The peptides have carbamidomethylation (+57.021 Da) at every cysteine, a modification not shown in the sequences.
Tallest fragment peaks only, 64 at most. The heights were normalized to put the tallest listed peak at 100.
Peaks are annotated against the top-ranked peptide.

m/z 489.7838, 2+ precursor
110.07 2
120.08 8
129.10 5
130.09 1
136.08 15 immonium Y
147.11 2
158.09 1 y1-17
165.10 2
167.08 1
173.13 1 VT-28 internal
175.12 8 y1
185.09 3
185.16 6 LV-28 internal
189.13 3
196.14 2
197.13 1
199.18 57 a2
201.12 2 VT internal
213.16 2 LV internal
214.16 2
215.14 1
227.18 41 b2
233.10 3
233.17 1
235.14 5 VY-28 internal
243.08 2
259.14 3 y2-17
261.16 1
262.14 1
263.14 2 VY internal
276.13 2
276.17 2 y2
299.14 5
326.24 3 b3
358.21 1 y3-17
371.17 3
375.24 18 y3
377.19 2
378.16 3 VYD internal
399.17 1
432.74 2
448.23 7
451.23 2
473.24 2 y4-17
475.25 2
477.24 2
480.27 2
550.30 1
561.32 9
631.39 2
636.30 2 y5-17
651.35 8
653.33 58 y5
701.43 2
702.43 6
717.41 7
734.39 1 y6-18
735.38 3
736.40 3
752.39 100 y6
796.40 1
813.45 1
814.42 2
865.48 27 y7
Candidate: ILVYDVTR, confident
PTMs: none; Theoretical neutral mass: 977.5546 Da; Backbone bonds with an ion: 6 of 7

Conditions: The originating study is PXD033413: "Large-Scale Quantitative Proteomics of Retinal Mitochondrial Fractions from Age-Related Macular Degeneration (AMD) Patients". The sample derives from Homo sapiens. Recorded for this sample: material: retinal pigment epithelium, organelle-enriched fraction; clinical group: no AMD (Minnesota Grading System stage 1). The proteins underwent trypsin digestion. Source instrument: Orbitrap Fusion Lumos.